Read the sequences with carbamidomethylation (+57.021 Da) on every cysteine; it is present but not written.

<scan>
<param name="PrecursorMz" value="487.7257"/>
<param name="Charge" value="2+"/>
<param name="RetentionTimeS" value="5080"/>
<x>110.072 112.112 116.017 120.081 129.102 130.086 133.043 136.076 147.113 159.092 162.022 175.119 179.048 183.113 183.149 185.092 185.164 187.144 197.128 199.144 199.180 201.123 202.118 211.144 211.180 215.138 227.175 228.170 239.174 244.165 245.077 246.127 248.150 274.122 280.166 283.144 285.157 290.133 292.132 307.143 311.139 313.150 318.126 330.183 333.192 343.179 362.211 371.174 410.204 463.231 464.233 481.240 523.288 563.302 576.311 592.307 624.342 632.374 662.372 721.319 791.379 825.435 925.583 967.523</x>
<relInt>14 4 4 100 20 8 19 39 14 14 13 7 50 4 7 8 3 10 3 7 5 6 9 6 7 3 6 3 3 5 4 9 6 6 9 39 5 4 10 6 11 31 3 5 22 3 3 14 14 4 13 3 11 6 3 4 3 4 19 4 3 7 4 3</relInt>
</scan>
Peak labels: 179.048: y1+, 292.132: y2+, 185.092: b2+, 313.150: b3+, 410.204: b4+, 523.288: b5+, 274.122: y2-H2O+, 285.157: a3+, 133.043: immonium C(cam)
Best candidate: [Delta:H(2)C(2)]-TGQPLCIC - 90%
Mods: an acetaldehyde adduct on the N-terminus
Precursor error: +0.7 ppm
Matched intensity: 22%
Bond coverage: 6 of 7
Measured neutral mass: 973.437 Da
Stretches of unproven order: T1-G2

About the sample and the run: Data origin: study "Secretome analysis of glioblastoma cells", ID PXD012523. Sample species: Homo sapiens. The study asks which proteins glioblastoma cells secrete under hypoxia in a PERK-dependent way. Conditioned serum-free media from LN308 cells were collected after 72 h under hypoxia or normoxia, with or without the PERK inhibitor GSK2606414, and analysed by label-free shotgun proteomics. The sample: strain: LN308 glioblastoma cell line; material: conditioned medium (secretome); medium: serum-free DMEM; extract: ethanol-precipitated proteins, tryptic digest. Proteolysis was carried out with trypsin. Acquisition instrument: Q Exactive.